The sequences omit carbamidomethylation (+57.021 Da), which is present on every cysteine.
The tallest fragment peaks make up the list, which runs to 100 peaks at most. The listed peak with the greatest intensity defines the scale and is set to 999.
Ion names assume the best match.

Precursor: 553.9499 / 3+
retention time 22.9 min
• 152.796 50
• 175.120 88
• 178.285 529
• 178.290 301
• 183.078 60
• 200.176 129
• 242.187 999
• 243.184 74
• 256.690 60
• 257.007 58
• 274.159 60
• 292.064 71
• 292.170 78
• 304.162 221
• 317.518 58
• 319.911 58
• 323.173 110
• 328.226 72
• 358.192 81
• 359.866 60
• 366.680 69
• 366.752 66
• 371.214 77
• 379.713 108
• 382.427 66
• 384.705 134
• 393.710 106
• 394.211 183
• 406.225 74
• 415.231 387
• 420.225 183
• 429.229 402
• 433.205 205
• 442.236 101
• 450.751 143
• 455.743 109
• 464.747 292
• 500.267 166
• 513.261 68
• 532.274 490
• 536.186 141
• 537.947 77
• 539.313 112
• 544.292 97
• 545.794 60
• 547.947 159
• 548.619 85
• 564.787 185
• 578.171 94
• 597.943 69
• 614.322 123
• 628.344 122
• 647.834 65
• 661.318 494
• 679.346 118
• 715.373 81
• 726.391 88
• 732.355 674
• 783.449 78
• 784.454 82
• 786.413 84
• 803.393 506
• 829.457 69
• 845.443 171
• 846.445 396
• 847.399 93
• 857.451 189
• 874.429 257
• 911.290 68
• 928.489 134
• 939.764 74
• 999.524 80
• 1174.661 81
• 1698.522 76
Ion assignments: y1 (175.12) | y2 (304.16) | y3 (433.21) | y6 (732.36) | y6++ (366.68) | y7 (803.39) | y8 (874.43) | b7 (786.41) | b7++ (393.71) | b8 (857.45) | b8++ (429.23) | b9 (928.49) | b9++ (464.75) | b12++ (614.32) | b7-H2O++ (384.71) | b8-H2O++ (420.23) | b9-H2O++ (455.74) | a8 (829.46) | precursor-H2O+++ (547.95)
Ranking: {"QRASLETAAIDAEQ[+0.9840]R": "toss-up, 55%"}

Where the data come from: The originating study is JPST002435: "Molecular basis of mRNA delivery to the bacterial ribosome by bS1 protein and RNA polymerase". The biological source of the sample is Escherichia coli. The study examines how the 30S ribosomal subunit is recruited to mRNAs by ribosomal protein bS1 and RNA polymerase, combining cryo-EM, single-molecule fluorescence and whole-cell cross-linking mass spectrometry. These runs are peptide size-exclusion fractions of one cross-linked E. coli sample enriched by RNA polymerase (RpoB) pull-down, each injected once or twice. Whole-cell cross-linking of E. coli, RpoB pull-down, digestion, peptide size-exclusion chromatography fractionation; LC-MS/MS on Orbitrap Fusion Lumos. Sample details: fraction: peptide SEC fraction 11. Protein cleavage by trypsin. Instrument: Orbitrap Fusion Lumos; fragmentation: HCD.